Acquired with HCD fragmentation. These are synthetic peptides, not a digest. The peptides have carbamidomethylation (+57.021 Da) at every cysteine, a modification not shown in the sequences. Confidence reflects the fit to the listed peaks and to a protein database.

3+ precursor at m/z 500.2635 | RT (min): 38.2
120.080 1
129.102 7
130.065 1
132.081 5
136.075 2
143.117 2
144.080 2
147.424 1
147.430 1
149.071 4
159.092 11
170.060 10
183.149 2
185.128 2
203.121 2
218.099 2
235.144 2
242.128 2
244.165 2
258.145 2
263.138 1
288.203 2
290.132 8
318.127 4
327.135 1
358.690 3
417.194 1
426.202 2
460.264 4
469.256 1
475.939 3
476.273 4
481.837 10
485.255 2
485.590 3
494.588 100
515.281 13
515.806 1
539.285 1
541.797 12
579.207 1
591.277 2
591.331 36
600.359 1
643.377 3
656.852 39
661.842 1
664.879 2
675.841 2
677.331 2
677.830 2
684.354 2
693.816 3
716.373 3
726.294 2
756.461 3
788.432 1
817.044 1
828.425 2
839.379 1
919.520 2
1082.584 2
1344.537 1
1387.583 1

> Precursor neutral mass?
By the relation M = (m/z − 1.00728) × 3, M is 1497.769 Da.

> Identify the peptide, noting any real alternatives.
1. WMVYYLKPSSPK (99%)

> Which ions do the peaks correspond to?
129.102 y1-H2O
136.075 immonium Y
159.092 immonium W
235.144 int VY-CO
244.165 y2
258.145 y5^2
263.138 int VY
290.132 a2
318.127 b2
327.135 int YY
417.194 b3
426.202 int VYY
460.264 y8^2
494.588 precursor-NH3^3
515.281 y5
539.285 int VYYL
541.797 y9^2
591.331 y10^2
643.377 y6
656.852 y11^2
756.461 y7
919.520 y8
1082.584 y9

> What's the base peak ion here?
m/z 494.588 is identified as precursor-NH3^3, representing the whole peptide after loss of ammonia.

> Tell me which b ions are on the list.
b2 and b3.

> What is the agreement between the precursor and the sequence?
Referenced to the computed m/z of 500.2636, the error is -0.2 ppm.